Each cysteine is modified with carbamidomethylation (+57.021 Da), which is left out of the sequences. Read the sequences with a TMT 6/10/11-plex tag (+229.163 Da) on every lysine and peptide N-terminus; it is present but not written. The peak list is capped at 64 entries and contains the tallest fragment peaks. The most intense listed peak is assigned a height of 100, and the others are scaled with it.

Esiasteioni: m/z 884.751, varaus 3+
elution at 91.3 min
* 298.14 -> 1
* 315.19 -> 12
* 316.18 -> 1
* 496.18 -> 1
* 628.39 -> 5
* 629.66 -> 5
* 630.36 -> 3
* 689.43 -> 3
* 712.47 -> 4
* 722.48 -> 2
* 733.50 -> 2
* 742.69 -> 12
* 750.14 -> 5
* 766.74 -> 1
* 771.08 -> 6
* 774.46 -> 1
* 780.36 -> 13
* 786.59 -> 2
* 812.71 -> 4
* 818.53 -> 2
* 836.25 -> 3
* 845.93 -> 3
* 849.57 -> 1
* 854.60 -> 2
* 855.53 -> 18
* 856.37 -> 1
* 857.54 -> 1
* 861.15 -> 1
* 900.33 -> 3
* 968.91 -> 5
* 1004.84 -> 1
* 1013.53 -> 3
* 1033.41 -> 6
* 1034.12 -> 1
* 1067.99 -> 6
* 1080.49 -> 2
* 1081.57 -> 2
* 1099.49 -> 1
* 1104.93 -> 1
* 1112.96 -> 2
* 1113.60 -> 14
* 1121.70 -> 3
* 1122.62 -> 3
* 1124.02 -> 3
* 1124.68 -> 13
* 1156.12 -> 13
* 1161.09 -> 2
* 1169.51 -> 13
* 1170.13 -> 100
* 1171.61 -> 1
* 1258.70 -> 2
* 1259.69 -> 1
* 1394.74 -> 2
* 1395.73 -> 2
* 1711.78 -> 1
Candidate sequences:
  AIVDCGFEHPSEVQHECIPQA: 0.99
Modified residues: only the fixed ones
Backbone bonds with an ion: 11 of 20
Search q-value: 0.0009
Termini: one end was not made by the enzyme
Residues whose order the peaks leave open: A1-D4, C5-E8, P10-E12, V13-Q14
Fragment matches: 315.19 y3 | 854.60 y7 | 1394.74 y12 | 628.39 b4 | 1121.70 b8 | 786.59 b12(2+) | 900.33 b14(2+) | 968.91 b15(2+) | 1033.41 b16(2+) | 742.69 b17(3+) | 1169.51 b18(2+) | 780.36 b18(3+) | 812.71 b19(3+) | 855.53 b20(3+)

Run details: Species of origin: Homo sapiens. The study develops small-molecule molecular glues that reprogram the CRL4-CRBN E3 ligase to degrade the Treg transcription factor Helios. Global proteomics in Jurkat cells treated with DMSO (triplicate) or 1 µM of compound ALV1 or ALV2 for 4 hours assesses degradation selectivity, with all conditions multiplexed in one TMT 11-plex pool analysed as 24 fractions. The sample: run type: fraction series; strain: Jurkat; material: cells; health: T-cell acute lymphoblastic leukemia cell line; time: 4 hours; tmt channels: vehicle (DMSO) x3, ALV1 1 µM, ALV2 1 µM; fraction: 22. The peptides result from digestion with trypsin. Data were collected with CID fragmentation on Orbitrap Fusion Lumos. Fragment m/z values are accurate only to about 0.5.